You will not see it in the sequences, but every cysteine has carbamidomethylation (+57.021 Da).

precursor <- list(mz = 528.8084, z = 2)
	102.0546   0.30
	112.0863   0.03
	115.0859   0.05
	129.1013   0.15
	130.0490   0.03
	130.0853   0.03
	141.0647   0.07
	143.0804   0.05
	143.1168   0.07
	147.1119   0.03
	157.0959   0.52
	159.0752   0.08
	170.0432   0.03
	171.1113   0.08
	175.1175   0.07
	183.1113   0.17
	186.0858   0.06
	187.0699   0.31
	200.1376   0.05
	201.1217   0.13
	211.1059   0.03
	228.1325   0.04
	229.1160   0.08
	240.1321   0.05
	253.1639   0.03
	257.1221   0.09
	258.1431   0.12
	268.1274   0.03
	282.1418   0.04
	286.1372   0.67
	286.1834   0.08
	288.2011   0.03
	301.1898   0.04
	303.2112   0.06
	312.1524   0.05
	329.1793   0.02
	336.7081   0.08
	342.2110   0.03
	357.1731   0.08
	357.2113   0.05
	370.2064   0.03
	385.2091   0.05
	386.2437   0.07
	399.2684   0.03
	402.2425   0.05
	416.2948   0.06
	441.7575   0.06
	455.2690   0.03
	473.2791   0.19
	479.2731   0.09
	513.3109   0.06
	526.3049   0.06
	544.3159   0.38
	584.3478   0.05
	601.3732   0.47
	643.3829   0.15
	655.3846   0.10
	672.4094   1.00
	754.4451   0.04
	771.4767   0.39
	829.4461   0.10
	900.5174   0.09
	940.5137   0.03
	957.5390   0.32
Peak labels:
147.1119	y1 +K
303.2112	y2 +R
416.2948	y3 +I
601.3732	y5 +AN
301.1898	y5++
672.4094	y6 +A
336.7081	y6++
771.4767	y7 +V
386.2437	y7++
900.5174	y8 +E
957.5390	y9 +G
479.2731	y9++
157.0959	b2 +VG
286.1372	b3 +E
385.2091	b4 +V
130.0853	y1-NH3
286.1834	y2-NH3
399.2684	y3-NH3
513.3109	y4-NH3
584.3478	y5-NH3
655.3846	y6-NH3
754.4451	y7-NH3
441.7575	y8-H2O++
940.5137	y9-NH3
268.1274	b3-H2O
129.1013	a2
258.1431	a3
357.2113	a4
115.0859	AA-CO internal
143.0804	AA internal
143.1168	VA-CO internal
159.0752	GE-CO internal
171.1113	VA internal
186.0858	AN internal
187.0699	GE internal
200.1376	NI-CO internal
201.1217	EV-CO internal
211.1059	EV-H2O internal
228.1325	NI internal
229.1160	EV internal
257.1221	AAN internal
357.1731	GEVA internal
370.2064	AANI internal
455.2690	ANIR internal
102.0546	immonium E
112.0863	immonium R-NH3
Likeliest peptide: VGEVAANIRK
Probability: 0.99
Monoisotopic mass: 1055.6087 Da
Precursor mass error: -6.1 ppm
Intensity explained: 81%
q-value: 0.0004
From protein: Large ribosomal subunit protein uL6 (rplF, P46786)
Protein positions: 142-151
Protein's organism: Streptomyces coelicolor
Neutral mass: 1055.602 Da

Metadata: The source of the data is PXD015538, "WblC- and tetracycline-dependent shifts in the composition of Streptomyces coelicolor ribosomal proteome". The origin of the sample is Streptomyces coelicolor A3(2). The protease used was trypsin. These are HCD spectra acquired on Q Exactive.